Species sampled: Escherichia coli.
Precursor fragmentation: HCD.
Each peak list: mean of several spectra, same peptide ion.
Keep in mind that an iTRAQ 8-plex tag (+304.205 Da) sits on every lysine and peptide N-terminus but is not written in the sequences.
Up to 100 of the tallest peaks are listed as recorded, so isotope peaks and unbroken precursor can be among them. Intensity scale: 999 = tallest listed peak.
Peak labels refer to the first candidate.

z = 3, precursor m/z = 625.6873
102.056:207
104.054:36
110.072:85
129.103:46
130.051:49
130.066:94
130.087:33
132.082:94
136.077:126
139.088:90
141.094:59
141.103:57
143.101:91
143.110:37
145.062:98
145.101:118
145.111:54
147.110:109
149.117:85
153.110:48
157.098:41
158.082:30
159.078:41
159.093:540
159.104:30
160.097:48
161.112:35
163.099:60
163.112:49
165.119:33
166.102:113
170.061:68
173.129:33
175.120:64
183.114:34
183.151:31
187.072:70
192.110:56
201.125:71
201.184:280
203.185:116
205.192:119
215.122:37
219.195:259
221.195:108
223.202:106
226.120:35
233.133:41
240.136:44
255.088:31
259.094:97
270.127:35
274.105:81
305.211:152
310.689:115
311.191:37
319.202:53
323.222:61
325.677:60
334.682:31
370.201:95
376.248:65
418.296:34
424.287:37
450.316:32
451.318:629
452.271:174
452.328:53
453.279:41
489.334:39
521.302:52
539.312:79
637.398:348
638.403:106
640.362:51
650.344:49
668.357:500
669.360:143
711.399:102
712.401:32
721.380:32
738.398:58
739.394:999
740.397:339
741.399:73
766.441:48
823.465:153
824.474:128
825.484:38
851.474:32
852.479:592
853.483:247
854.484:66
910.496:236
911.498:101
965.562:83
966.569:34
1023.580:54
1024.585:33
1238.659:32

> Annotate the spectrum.
y1	451.318
y2	637.398
y2^2	319.202
y3	766.441
y4	823.465
y5	910.496
y6	1023.580
b2	539.312
b3	668.357
b4	739.394
b5	852.479
b6	965.562
b9	1238.659
y2-NH3^2	310.689
b2-H2O	521.302
b3-H2O	650.344
b4-H2O	721.380
a1	424.287
a3	640.362
a4	711.399
a5	824.474
internal SG	145.062
internal GE-CO	159.078
internal IS-CO	173.129
internal IS-H2O	183.114
internal GE	187.072
internal IS	201.125
internal SGE	274.105
Imm-E	102.056
Imm-W	159.093
intact tag	305.211
Imm-W iso1	160.097
y2-NH3^2 iso1	311.191
y1 iso1	452.328
y2 iso1	638.403
b3 iso1	669.360
a4 iso1	712.401
b4 iso1	740.397
b4 iso2	741.399
a5 iso1	825.484
b5 iso1	853.483
b5 iso2	854.484
y5 iso1	911.498
b6 iso1	966.569
y6 iso1	1024.585

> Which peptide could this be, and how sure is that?
FSEAIISGEWK - 99%

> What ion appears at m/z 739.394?
m/z 739.394 is assigned as b4, that is, the first 4 residues (FSEA), charge 1+.